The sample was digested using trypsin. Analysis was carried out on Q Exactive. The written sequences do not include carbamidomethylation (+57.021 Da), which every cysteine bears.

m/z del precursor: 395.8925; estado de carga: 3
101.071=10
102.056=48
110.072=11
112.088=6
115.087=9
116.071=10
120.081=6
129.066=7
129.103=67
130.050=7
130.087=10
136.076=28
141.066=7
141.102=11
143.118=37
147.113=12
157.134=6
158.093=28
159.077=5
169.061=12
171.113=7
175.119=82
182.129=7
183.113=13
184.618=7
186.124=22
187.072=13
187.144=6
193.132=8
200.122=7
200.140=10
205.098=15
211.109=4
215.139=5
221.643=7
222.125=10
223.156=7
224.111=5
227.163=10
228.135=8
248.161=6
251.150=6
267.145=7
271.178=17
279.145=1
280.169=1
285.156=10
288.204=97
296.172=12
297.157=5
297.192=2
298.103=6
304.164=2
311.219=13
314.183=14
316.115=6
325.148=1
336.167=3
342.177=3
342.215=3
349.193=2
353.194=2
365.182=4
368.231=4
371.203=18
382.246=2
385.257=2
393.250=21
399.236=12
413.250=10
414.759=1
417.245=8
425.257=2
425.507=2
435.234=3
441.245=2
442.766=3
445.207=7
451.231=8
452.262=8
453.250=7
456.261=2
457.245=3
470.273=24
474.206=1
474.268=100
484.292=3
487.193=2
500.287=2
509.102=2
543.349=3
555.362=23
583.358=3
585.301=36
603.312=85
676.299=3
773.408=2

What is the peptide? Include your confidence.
{"GKQVGIEGELR": 0.98}

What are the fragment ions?
101.071 = Q immonium; 102.056 = E immonium; 112.088 = R-NH3 immonium; 143.118 = int GI-CO; 158.093 = y1-NH3; 159.077 = int EG-CO; 169.061 = int EG-H2O; 171.113 = int GI; 175.119 = y1; 186.124 = b2; 187.072 = int EG; 200.122 = y3-H2O²⁺; 200.140 = int QV-CO; 228.135 = int QV; 271.178 = y2-NH3; 285.156 = int QVG; 288.204 = y2; 296.172 = b3-H2O; 297.157 = b3-NH3; 298.103 = int EGE-H2O; 314.183 = b3; 316.115 = int EGE; 385.257 = a4; 399.236 = y3-H2O; 413.250 = b4; 417.245 = y3; 452.262 = b5-H2O; 453.250 = b5-NH3; 456.261 = y4-H2O; 457.245 = y4-NH3; 470.273 = b5; 474.268 = y4; 555.362 = a6; 583.358 = b6; 585.301 = y5-H2O; 603.312 = y5

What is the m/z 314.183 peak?
The peak at m/z 314.183 comes from b3, that is, the first 3 residues (GKQ), charge 1+.

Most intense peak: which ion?
The ion y4 accounts for m/z 474.268: the last 4 residues (GELR), charge 1+.